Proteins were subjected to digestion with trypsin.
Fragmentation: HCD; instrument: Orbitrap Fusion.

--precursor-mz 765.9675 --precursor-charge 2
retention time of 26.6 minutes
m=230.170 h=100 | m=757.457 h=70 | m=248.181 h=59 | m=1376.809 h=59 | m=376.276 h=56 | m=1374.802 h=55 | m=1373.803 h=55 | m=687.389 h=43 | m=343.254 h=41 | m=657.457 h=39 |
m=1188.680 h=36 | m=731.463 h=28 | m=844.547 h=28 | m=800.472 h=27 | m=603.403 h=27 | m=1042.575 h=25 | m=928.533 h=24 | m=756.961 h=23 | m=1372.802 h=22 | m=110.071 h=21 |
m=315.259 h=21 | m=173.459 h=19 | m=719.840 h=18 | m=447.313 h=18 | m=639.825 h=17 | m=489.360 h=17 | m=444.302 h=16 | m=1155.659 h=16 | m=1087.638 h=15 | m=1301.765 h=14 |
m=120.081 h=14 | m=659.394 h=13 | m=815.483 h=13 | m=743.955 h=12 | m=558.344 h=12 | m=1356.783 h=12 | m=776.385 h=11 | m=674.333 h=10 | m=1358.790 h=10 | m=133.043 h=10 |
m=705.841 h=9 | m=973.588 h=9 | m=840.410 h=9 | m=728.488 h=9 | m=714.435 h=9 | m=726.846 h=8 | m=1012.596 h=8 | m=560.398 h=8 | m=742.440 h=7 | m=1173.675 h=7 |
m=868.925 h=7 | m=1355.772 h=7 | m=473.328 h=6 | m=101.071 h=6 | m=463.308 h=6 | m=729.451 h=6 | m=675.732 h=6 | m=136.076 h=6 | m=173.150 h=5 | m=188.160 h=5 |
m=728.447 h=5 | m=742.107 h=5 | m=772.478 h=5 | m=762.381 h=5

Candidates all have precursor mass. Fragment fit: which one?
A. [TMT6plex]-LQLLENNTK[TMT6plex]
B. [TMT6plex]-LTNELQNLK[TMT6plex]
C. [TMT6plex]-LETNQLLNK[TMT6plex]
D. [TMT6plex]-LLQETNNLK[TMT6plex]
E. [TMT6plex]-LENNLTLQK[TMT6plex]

It's B: [TMT6plex]-LTNELQNLK[TMT6plex].

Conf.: confident
Marked peaks: imm(Q) = 101.07, whole tag = 230.17, a1 = 315.26, b1 = 343.25, y1 = 376.28, b2 = 444.30, y2 = 489.36, b3 = 558.34, y3 = 603.40, a4 = 659.39, b4 = 687.39, y4-NH3 = 714.44, y4 = 731.46, p-H2O 2+ = 756.96, p-NH3 2+ = 757.46, a5 = 772.48, b5 = 800.47, y5 = 844.55, b6 = 928.53, y6 = 973.59, b7 = 1042.58, y7 = 1087.64, b8 = 1155.66, y8 = 1188.68
Likely interfering peptide: [TMT6plex]-IISNASC[Carbamidomethyl]TTNC[Carbamidomethyl]LAPLAK[TMT6plex] (3+), giving y2 = 447.31, y3 = 560.40, b5 = 728.45, y5 = 728.49, b6 = 815.48